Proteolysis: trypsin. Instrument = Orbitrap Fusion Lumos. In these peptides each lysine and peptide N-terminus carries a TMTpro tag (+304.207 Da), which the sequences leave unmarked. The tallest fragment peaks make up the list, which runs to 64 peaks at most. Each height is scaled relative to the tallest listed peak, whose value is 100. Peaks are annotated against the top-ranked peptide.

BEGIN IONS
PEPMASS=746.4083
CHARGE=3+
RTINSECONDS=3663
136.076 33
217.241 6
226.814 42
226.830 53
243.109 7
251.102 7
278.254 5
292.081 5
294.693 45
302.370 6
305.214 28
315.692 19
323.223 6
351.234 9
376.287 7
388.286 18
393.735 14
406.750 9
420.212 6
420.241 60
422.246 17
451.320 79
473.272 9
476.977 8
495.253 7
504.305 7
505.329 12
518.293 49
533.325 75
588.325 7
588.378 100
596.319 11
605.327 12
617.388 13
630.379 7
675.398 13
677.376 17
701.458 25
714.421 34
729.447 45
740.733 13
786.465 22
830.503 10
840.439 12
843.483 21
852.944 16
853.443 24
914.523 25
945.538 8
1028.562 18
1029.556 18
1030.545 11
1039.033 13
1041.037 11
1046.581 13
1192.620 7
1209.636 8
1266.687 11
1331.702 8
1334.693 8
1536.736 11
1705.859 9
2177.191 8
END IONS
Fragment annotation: y_1 +K at 451.320; y_2 +H at 588.378; y_2++ at 294.693; y_3 +I at 701.458; y_3++ at 351.234; y_4 +E at 830.503; y_5 +N(deam) at 945.538; y_5++ at 473.272; y_6 +T at 1046.581; y_7 +Y at 1209.636; y_7++ at 605.327; y_13++ at 852.944; b_1 +D at 420.241; b_2 +I at 533.325; b_3 +P at 630.379; b_4 +V at 729.447; b_5 +G at 786.465; b_6 +G at 843.483; b_7 +A at 914.523; b_8 +N at 1028.562; b_12 at 1536.736; y_4-H2O++ at 406.750; y_6-NH3 at 1029.556; y_7-NH3 at 1192.620; y_7-H2O++ at 596.319; a_2 at 505.329; p-NH3+++ at 740.733; int(GAN) at 243.109; immonium Y at 136.076; intact tag at 305.214; y_13++ 13C at 853.443
Proposed peptides:
1) DIPVGGANYTN(deam)EIHK | confident
Mass error: +2.0 ppm; Matched intensity: 63%; Cleavages seen: 14 of 14